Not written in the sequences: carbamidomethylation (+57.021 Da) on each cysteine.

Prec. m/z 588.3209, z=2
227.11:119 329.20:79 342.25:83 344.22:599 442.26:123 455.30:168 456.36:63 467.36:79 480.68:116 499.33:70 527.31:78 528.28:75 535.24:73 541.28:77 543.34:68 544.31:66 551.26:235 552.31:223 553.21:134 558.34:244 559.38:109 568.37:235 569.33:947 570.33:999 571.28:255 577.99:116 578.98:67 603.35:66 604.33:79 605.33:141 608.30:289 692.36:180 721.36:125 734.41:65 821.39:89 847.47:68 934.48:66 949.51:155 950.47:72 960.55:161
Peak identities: 551.26 y4+ | 608.30 y5+ +G | 721.36 y6+ +L | 949.51 y8+ +DI | 227.11 b2+ +IL | 342.25 b3+ +D | 455.30 b4+ +I | 568.37 b5+ +L | 456.36 b4+ 13C | 950.47 y8+ 13C
Hits:
#1 ILDILGE[+14.0157]TCK - 0.85
#2 something unlisted - 0.15
Mods: methylation on E7
Theoretical neutral mass: 1174.6268 Da
Precursor mass error: +0.4 ppm
Explained intensity: 22%
Bonds covered: 5 of 9
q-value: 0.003
Measured neutral mass: 1174.627 Da

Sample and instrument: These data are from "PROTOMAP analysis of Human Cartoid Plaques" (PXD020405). The sample was obtained from Homo sapiens. Experimental condition: material: carotid atherosclerotic plaque tissue; clinical group: carotid atherosclerosis; method: SDS-PAGE in-gel tryptic digest, label-free LC-MS/MS; fraction: gel band 6. Digestion protease: trypsin. The experiment used CID for fragmentation. Low-resolution MS/MS; allow 0.5 m/z on fragment masses.